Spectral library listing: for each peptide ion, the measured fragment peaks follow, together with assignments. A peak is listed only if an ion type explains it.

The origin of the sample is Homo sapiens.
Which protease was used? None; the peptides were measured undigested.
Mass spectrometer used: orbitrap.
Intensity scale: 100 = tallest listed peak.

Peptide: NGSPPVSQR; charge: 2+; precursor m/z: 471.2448
(70.066, 9) = immonium P
(87.056, 1) = a1
(144.077, 1) = a2
(155.045, 2) = b2-NH3
(157.097, 1) = internal-SP-CO
(172.072, 12) = b2
(175.119, 2) = y1
(185.092, 1) = internal-SP
(241.094, 3) = b3-H2O
(242.077, 4) = b3-NH3
(259.104, 6) = b3
(390.210, 3) = y3
(489.278, 2) = y4
(586.333, 30) = y5
(666.359, 2) = y6-NH3
(683.385, 100) = y6
(752.409, 3) = y7-H2O
How sure: very high

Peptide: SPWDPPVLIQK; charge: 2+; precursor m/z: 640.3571
(129.102, 4) = y1-H2O
(147.113, 2) = y1
(157.097, 16) = a2
(159.092, 19) = immonium W
(185.093, 15) = b2
(242.150, 1) = internal-IQ
(256.144, 4) = internal-PW-CO
(257.161, 1) = y2-H2O
(258.145, 3) = y2-NH3
(275.172, 2) = y2
(284.139, 4) = internal-PW
(294.182, 2) = internal-PPV
(302.113, 2) = internal-WD
(371.171, 6) = b3
(388.255, 1) = y3
(399.167, 10) = internal-PWD
(407.268, 6) = internal-PPVL
(486.200, 18) = b4
(501.337, 5) = y4
(520.350, 7) = internal-PPVLI
(596.838, 2) = y10++
(648.411, 2) = internal-PPVLIQ
(697.460, 7) = y6
(794.513, 100) = y7
(892.450, 2) = b8
(909.552, 9) = y8
(1095.611, 4) = y9
How sure: very high

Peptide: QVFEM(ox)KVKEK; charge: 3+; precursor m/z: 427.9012
(120.081, 97) = immonium F
(129.103, 100) = y1-H2O
(130.087, 23) = y1-NH3
(147.113, 25) = y1
(200.141, 17) = a2
(210.124, 17) = b2-H2O
(258.145, 13) = y2-H2O
(352.192, 14) = y8+++
(404.249, 21) = y3
(486.234, 16) = b4-H2O
(503.320, 21) = y4
(714.447, 32) = y6-CH4SO
(778.446, 36) = y6
(889.482, 49) = y7-H2O
(990.565, 58) = y8-CH4SO
(1036.546, 15) = y8-H2O
(1054.564, 87) = y8
How sure: very high

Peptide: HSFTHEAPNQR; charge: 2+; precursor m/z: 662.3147
(110.072, 16) = immonium H
(175.120, 2) = y1
(197.104, 2) = a2
(225.099, 13) = b2
(354.158, 1) = b3-H2O
(372.167, 3) = b3
(455.203, 3) = b4-H2O
(473.214, 2) = b4
(476.733, 2) = y8++
(497.246, 1) = y4-NH3
(514.273, 9) = y4
(582.279, 1) = a5
(584.779, 1) = y10-H2O++
(585.311, 14) = y5
(610.269, 2) = b5
(714.353, 11) = y6
(721.303, 1) = b6-H2O
(739.315, 4) = b6
(792.343, 2) = b7-H2O
(810.353, 3) = b7
(851.412, 20) = y7
(952.459, 15) = y8
(1099.527, 26) = y9
(1186.561, 29) = y10
(1323.615, 100) = prec
How sure: very high

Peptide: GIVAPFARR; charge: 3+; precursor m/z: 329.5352
(70.066, 17) = immonium P
(86.097, 19) = immonium L/I
(112.088, 3) = immonium R-NH3
(143.118, 68) = a2
(171.113, 15) = b2
(175.119, 11) = y1
(275.167, 1) = y4++
(385.232, 2) = y3-NH3
(402.258, 2) = y3
(472.266, 3) = internal-PFAR
(532.299, 4) = y4-NH3
(549.326, 4) = y4
(629.352, 25) = y5-NH3
(646.383, 100) = y5
(700.397, 5) = y6-NH3
(717.416, 54) = y6
(816.484, 82) = y7
How sure: very high